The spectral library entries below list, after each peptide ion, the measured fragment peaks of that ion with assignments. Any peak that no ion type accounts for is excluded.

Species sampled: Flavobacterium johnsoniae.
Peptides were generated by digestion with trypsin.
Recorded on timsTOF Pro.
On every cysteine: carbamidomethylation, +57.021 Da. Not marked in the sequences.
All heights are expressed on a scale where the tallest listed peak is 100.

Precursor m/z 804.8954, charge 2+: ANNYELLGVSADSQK
407.155 6 internal NYE
435.199 8 a4
446.172 7 b4-NH3
463.195 17 b4
509.282 7 y10²⁺
548.264 7 y5
575.212 7 b5-NH3
592.233 17 b5
635.299 62 y6
677.325 6 a6
688.295 10 b6-NH3
705.324 15 b6
734.364 32 y7
773.372 32 y8-H2O
791.389 100 y8
795.886 15 precursor-H2O²⁺
801.381 21 b7-NH3
818.405 16 b7
858.383 8 b8-NH3
904.481 64 y9
957.477 9 b9-NH3
1017.561 32 y10
How sure: confident, 99%